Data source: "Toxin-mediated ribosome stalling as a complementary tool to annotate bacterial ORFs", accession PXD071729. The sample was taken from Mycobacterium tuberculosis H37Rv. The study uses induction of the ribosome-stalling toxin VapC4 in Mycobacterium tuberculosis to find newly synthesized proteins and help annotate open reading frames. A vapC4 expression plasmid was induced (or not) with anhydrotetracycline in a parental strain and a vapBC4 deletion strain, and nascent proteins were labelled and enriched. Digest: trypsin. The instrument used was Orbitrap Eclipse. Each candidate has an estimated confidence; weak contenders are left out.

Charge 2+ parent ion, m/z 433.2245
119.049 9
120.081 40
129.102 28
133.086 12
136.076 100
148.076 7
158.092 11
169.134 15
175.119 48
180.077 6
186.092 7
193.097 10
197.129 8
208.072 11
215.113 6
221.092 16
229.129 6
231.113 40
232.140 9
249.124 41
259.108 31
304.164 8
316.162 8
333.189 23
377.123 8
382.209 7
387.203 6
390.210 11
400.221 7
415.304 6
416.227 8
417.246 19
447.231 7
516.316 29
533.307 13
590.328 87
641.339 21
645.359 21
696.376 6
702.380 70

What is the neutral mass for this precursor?
That works out to 864.434 Da: (m/z − 1.00728) × 2.

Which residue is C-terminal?
Arginine, i.e. R.

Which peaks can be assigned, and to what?
175.119 y1, 304.164 y2, 417.246 y3, 516.316 y4, 645.359 y5, 702.380 y6, 221.092 b2, 158.092 y1-NH3, 400.221 y3-NH3, 193.097 a2, 136.076 imm(Y)

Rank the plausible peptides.
YGEVLER - 0.99

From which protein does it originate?
L-threonine dehydratase biosynthetic IlvA (ilvA, P9WG95), residues 331 to 337.

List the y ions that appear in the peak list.
y1, y2, y3, y4, y5 and y6.

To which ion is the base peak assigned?
The identity of the m/z 136.076 peak is imm(Y): the immonium ion of tyrosine.

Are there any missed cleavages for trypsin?
The peptide contains none.